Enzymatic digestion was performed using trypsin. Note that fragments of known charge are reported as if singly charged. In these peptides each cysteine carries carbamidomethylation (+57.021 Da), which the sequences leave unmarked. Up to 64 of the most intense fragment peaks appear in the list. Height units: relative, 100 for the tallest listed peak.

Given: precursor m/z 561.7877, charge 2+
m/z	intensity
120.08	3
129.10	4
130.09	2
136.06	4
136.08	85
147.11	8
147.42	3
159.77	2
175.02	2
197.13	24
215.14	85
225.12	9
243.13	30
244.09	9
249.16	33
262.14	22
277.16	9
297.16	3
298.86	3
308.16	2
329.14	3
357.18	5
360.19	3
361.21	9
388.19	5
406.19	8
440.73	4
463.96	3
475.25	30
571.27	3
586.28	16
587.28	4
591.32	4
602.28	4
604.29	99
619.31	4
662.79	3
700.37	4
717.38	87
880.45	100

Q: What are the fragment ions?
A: y1 at 147.11, y2 at 262.14, y3 at 361.21, y4 at 475.25, y5 at 604.29, y6 at 717.38, y7 at 880.45, y7²⁺ at 440.73, b2 at 243.13, b3 at 406.19, y1-H2O at 129.10, y1-NH3 at 130.09, y5-H2O at 586.28, y5-NH3 at 587.28, b2-H2O at 225.12, b3-H2O at 388.19, a2 at 215.14, int. EN at 244.09, int. LY-CO at 249.16, int. LY at 277.16, int. IEN at 357.18, immonium Y at 136.08

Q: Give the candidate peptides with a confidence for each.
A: ELYIENVDK, probability 99%

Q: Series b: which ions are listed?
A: b2 and b3.

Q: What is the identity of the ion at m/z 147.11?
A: m/z 147.11 is assigned as y1, that is, the last residue (K), charge 1+.